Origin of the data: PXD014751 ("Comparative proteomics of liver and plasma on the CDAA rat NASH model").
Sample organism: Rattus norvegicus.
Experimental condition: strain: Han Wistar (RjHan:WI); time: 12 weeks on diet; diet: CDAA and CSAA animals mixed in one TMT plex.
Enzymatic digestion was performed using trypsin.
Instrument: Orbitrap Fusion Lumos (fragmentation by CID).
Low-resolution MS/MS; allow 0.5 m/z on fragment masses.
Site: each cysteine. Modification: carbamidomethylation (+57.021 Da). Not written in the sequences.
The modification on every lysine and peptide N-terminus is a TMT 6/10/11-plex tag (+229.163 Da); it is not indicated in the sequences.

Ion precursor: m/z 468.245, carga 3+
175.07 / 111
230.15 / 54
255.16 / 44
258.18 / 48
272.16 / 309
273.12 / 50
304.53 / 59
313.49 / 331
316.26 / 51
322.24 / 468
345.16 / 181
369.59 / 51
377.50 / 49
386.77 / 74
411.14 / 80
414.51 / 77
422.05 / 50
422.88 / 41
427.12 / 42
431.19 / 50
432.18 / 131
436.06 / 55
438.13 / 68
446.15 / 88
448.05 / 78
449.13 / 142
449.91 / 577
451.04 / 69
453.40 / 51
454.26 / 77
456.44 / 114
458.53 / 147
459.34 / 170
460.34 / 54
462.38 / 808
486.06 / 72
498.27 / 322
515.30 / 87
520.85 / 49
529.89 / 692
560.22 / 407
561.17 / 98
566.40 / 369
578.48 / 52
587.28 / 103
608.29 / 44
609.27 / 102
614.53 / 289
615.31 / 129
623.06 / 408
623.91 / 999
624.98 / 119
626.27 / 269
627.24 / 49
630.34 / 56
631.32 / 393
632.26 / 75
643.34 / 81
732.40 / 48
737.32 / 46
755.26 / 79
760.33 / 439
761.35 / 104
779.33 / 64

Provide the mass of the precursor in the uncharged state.
In daltons, 1401.713, from (m/z − 1.00728) × 3.

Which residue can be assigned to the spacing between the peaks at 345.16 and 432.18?
The two peaks differ by 87.02; this matches serine (S), residue mass 87.03.

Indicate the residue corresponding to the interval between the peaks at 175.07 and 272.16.
The difference is 97.09, which corresponds to proline (P), residue mass 97.05.

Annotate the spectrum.
175.07 = y1+, 272.16 = y2+, 515.30 = y4+, 643.34 = y5+, 322.24 = y5++, 386.77 = y6++, 529.89 = y9++, 345.16 = b1+, 432.18 = b2+, 560.22 = b3+, 631.32 = b4+, 760.33 = b5+, 566.40 = b8++, 411.14 = y3-NH3+, 498.27 = y4-NH3+, 626.27 = y5-NH3+, 462.38 = precursor-H2O+++, 561.17 = b3+ 13C, 627.24 = y5-NH3+ 13C, 632.26 = b4+ 13C, 761.35 = b5+ 13C

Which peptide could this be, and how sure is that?
DSQAEQSRPR, 99%

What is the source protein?
Polyamine oxidase (Paox, A0A8I6AEP5), residues 554 to 563 (other genes whose proteins hold it: 1).

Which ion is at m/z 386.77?
m/z 386.77: y6++, the last 6 residues (EQSRPR), charge 2+.

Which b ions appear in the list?
b1, b2, b3, b4, b5 and b8.